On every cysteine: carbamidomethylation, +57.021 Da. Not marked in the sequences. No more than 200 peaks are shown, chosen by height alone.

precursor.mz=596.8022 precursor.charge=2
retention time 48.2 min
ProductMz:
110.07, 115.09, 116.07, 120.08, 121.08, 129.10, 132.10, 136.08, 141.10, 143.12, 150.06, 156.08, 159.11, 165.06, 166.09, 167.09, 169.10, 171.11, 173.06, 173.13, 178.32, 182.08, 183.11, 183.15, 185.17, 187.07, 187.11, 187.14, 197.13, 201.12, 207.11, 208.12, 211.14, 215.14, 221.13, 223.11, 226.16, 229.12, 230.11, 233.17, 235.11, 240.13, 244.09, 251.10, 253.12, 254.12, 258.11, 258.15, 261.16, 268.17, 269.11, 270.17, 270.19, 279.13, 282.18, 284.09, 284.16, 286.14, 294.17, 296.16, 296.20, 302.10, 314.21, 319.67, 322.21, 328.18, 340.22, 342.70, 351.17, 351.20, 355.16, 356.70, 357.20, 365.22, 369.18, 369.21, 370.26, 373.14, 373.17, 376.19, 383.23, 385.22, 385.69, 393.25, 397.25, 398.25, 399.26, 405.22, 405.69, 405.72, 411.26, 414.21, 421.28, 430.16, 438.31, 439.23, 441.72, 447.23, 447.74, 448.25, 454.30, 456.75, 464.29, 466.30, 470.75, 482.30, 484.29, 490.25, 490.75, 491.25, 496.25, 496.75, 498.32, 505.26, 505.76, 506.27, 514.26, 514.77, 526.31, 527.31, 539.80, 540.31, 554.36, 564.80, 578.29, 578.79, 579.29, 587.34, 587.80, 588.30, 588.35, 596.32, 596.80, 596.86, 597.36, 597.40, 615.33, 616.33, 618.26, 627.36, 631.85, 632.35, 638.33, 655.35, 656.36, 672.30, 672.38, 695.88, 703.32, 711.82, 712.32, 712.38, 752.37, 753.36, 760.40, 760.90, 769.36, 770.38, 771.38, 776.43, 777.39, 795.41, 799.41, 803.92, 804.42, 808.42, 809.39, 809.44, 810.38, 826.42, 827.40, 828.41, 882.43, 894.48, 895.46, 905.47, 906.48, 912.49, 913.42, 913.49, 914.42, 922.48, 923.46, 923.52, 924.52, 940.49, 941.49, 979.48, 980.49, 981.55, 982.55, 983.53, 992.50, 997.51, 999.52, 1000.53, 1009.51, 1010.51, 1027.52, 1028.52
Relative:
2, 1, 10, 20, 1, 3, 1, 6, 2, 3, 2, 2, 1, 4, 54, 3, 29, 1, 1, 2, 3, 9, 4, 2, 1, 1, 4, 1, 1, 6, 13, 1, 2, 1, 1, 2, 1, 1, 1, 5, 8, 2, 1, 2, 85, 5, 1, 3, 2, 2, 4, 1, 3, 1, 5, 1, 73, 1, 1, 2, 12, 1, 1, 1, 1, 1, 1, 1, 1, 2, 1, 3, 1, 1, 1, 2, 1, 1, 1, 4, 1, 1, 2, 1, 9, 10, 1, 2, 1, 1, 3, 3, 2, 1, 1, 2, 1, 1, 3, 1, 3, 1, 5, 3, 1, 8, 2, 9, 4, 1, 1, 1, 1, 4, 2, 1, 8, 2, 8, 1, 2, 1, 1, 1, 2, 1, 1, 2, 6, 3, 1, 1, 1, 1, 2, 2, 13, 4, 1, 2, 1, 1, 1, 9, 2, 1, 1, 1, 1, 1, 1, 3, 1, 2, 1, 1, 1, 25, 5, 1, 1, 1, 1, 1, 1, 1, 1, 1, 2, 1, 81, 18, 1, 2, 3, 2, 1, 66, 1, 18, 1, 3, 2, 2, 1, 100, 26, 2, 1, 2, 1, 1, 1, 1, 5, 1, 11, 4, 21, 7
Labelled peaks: imm. F at 120.08, imm. F+i at 121.08, internal-GI-28 at 143.12, y1 at 166.09, y1+i at 167.09, internal-GI at 171.11, internal-DG at 173.06, internal-IS-28 at 173.13, internal-IS-18 at 183.11, internal-IS at 201.12, internal-QE-28 at 230.11, y2-18 at 235.11, internal-GIS-18 at 240.13, y2 at 253.12, y2+i at 254.12, internal-QE at 258.11, internal-GIS at 258.15, b2 at 270.19, internal-EDG-18 at 284.09, internal-DGI at 286.14, internal-EDG at 302.10, b5-17(2+) at 319.67, b5(2+) at 328.18, a3 at 370.26, internal-QED at 373.14, internal-DGIS at 373.17, b6(2+) at 385.69, b3 at 398.25, b3+i at 399.26, b7-17(2+) at 405.69, b7(2+) at 414.21, internal-QEDG at 430.16, b8(2+) at 470.75, a4 at 498.32, b9-18(2+) at 505.26, b9-18(2+)+i at 505.76, b9(2+) at 514.26, b9(2+)+i at 514.77, b4 at 526.31, b4+i at 527.31, p-18(2+) at 587.80, p-18(2+)+i at 588.30, a5 at 627.36, b5-17 at 638.33, b5 at 655.35, b5+i at 656.36, b6-18 at 752.37, b6-17 at 753.36, b6 at 770.38, b6+i at 771.38, a7 at 799.41, b7-18 at 809.39, b7-17 at 810.38, b7 at 827.40, b7+i at 828.41, a8 at 912.49, a8+i at 913.49, b8-18 at 922.48, b8-17 at 923.46, b8 at 940.49, b8+i at 941.49, a9 at 999.52, a9+i at 1000.53, b9-18 at 1009.51, b9-18+i at 1010.51, b9 at 1027.52, b9+i at 1028.52
Top candidate: RLQQEDGISF
Conf.: secure
Modifications: none
Calculated mass: 1191.5884 Da
Mass error: +1.2 ppm
Share of listed intensity explained: 64%
Cleavages seen: 8 of 9
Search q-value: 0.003
Source protein: Carboxypeptidase E (CPE, P16870)
Protein's organism: Homo sapiens
Stretches of unproven order: R1-L2

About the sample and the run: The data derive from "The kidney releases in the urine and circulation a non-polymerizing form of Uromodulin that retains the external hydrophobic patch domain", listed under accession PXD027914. This one is from Homo sapiens. Experimental condition: method: Orbitrap Fusion Lumos, chymotrypsin digest, EThcD. Peptides were produced with chymotrypsin as the protease. Fragmentation technique: HCD.